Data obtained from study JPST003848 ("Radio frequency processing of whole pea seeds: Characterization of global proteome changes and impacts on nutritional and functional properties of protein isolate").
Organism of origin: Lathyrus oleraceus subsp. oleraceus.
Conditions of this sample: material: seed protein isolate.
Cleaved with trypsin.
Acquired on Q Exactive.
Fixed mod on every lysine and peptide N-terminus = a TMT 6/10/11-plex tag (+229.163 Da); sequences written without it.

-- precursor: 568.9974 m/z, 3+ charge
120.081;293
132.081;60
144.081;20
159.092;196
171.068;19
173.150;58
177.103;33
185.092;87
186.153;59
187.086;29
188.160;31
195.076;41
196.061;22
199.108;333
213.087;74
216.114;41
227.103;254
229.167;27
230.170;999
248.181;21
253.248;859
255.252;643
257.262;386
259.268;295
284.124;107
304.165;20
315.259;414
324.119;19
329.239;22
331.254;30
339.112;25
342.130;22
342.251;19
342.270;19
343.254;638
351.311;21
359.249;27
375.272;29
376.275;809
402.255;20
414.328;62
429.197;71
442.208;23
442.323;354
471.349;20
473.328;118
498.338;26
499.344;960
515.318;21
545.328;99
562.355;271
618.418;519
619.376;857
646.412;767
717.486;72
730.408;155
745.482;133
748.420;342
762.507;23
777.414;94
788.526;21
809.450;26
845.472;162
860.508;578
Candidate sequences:
1. IVGFVDPEGWK: 99%
Modifications: only the fixed ones; Elemental formula: C76[13C]8H127N15[15N]2O20; Precursor error: +3.0 ppm; Share of listed intensity explained: 75%; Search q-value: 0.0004; Order not fixed by the main ion series: none
Labelled peaks:
whole tag	230.170
b(3)+	499.344
y(3)+	619.376
y(1)+	376.275
b(4)+	646.412
b(1)+	343.254
b(6)+	860.508
a(4)+	618.418
a(1)+	315.259
b(2)+	442.323
y(4)+	748.420
int(PE-CO)	199.108
F immonium	120.081
y(2)+	562.355
int(PE)	227.103
W immonium	159.092
y(5)+	845.472
y(4)-H2O+	730.408
b(5)+	745.482
int(PEG)	284.124
y(2)-NH3+	545.328
int(DP-CO)	185.092
int(DP)	213.087
a(5)+	717.486
a(2)+	414.328
y(1)-NH3+	359.249
int(DPE)	342.130
a(3)+	471.349
int(VGF)	304.165
int(DPE-H2O)	324.119